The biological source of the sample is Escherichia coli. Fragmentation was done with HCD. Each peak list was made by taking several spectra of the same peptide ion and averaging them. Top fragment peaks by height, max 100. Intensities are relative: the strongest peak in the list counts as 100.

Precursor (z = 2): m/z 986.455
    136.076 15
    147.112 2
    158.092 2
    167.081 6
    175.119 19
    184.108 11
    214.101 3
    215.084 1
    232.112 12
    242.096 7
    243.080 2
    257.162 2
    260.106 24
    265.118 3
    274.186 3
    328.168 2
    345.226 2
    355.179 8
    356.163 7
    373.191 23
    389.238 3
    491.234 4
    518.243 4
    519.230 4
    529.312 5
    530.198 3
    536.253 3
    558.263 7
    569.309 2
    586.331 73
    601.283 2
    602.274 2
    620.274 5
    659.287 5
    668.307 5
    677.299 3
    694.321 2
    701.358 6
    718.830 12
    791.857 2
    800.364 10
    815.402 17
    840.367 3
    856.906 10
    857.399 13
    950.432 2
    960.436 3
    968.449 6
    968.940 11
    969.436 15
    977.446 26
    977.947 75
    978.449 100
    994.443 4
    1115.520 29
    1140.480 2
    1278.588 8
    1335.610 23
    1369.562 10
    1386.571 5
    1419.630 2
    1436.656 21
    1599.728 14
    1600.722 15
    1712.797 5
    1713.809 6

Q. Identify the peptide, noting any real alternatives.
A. QMLYTGYHYNDGPSAVR
Est. probability: 0.99

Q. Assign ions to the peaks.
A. 136.08 = Y immonium, 158.09 = y1-NH3, 175.12 = y1, 232.11 = a2, 242.10 = b2-H2O, 243.08 = b2-NH3, 257.16 = y2-NH3, 260.11 = b2, 265.12 = int YT, 274.19 = y2, 345.23 = y3, 355.18 = b3-H2O, 356.16 = b3-NH3, 373.19 = b3, 518.24 = b4-H2O, 519.23 = b4-NH3, 529.31 = y5, 530.20 = int HYND, 536.25 = b4, 558.26 = y10(2+), 569.31 = y6-NH3, 586.33 = y6, 620.27 = b5-NH3, 668.31 = y12(2+), 677.30 = b6-NH3, 694.32 = b6, 701.36 = y7, 718.83 = y13(2+), 791.86 = y14-NH3(2+), 800.36 = y14(2+), 815.40 = y8, 840.37 = b7-NH3, 856.91 = y15(2+), 857.40 = y15(2+)+i, 977.45 = parent-H2O(2+), 977.95 = parent-NH3(2+), 978.45 = parent-NH3(2+)+i, 994.44 = b8, 1115.52 = y10, 1140.48 = b9-NH3, 1278.59 = y11, 1335.61 = y12, 1369.56 = b11-NH3, 1386.57 = b11, 1419.63 = y13-NH3, 1436.66 = y13, 1599.73 = y14, 1600.72 = y14+i, 1712.80 = y15, 1713.81 = y15+i

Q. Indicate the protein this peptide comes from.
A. 1-deoxy-D-xylulose-5-phosphate synthase (dxs, P77488), residues 459 to 475.

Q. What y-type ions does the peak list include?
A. y1, y2, y3, y5, y6, y7, y8, y10, y11, y12, y13, y14 and y15.

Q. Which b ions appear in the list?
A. b2, b3, b4, b6, b8 and b11.

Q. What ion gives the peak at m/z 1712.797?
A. The signal at m/z 1712.797 corresponds to y15, namely the last 15 residues (LYTGYHYNDGPSAVR), charge 1+.